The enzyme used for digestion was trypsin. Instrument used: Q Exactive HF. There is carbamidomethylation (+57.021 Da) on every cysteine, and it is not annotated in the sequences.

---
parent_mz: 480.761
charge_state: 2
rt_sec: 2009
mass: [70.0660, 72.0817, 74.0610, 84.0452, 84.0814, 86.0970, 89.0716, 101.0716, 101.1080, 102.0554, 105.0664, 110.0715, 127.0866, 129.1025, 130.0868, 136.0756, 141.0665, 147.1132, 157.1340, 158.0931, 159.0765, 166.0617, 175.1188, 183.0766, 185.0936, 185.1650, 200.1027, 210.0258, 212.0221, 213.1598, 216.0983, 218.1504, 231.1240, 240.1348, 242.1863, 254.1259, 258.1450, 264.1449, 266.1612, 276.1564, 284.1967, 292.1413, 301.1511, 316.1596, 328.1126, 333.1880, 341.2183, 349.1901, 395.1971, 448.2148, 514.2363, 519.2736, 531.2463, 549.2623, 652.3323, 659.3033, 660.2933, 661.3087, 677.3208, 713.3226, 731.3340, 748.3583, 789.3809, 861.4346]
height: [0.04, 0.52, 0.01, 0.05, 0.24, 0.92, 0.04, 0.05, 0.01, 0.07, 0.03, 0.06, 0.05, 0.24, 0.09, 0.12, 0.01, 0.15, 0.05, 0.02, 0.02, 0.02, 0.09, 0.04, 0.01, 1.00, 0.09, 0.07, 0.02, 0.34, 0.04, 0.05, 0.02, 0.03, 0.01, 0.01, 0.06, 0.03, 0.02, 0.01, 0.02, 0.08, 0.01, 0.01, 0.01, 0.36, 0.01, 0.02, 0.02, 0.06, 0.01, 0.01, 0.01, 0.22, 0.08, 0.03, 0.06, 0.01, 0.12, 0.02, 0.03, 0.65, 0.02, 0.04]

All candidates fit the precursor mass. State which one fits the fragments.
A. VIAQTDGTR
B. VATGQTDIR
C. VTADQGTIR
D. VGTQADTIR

A, that is, VIAQTDGTR. Series b and y, matched ions: 9 for A, 2 for B, 2 for C and 3 for D.

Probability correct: 0.99
Peak annotations: {"y1": 175.1188, "y3": 333.1880, "y4": 448.2148, "y5": 549.2623, "y6": 677.3208, "y7": 748.3583, "y8": 861.4346, "b2": 213.1598, "b3": 284.1967, "y1-NH3": 158.0931, "y3-NH3": 316.1596, "y4-NH3^2+": 216.0983, "y5-H2O": 531.2463, "y6-NH3": 660.2933, "y7-NH3": 731.3340, "a2": 185.1650, "GT-H2O internal": 141.0665, "GT internal": 159.0765, "AQ internal": 200.1027, "AQT internal": 301.1511, "imm V": 72.0817, "imm T": 74.0610, "imm Q-NH3": 84.0452, "imm L/I": 86.0970, "imm Q": 101.0716}